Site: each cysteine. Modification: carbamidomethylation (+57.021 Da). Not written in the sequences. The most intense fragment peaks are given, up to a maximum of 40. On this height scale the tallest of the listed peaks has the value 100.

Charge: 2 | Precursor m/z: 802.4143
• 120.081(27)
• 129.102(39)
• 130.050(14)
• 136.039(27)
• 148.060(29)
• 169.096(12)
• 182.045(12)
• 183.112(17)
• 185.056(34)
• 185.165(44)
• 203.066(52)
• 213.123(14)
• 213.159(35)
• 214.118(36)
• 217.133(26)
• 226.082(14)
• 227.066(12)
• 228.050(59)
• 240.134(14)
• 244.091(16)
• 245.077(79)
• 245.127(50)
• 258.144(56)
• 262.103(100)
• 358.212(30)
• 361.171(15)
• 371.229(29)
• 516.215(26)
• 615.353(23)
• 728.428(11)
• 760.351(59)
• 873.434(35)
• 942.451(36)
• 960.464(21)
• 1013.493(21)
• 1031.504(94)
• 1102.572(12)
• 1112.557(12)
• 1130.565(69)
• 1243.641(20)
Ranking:
- KEEEPFISAVLVNE, high
Elemental formula: C72H114N16O25
Calculated mass: 1602.8141 Da
Precursor mass error: -0.0 ppm
Bonds covered: 9 of 13
Protein: Methionine aminopeptidase (map2, B4F2D4)
Observed mass: 1602.814 Da
Order taken from the database: K1-E2, E3-F6
Marked peaks: 120.081 [imm F] | 130.050 [y_1-H2O] | 148.060 [y_1] | 185.165 [internal-VL-CO] | 213.159 [internal-VL] | 214.118 [internal-VN] | 217.133 [internal-PF-CO] | 240.134 [b_2-H2O] | 244.091 [y_2-H2O] | 245.077 [y_2-NH3] | 245.127 [internal-PF] | 258.144 [b_2] | 262.103 [y_2] | 358.212 [internal-PFI] | 361.171 [y_3] | 371.229 [internal-ISAV] | 760.351 [b_6] | 873.434 [b_7] | 942.451 [b_8-H2O] | 960.464 [b_8] | 1013.493 [b_9-H2O] | 1031.504 [b_9] | 1102.572 [a_10] | 1112.557 [b_10-H2O] | 1130.565 [b_10] | 1243.641 [b_11]

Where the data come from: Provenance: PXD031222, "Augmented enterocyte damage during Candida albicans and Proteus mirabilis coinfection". Species listed for the study: Candida albicans and Proteus mirabilis HI4320. Recorded for this sample: strain: HI4320; medium: KBM cell culture medium; treatment: none (unconditioned medium); time: 5 h. The peptides come from proteins digested with trypsin. MS instrument: Q Exactive HF.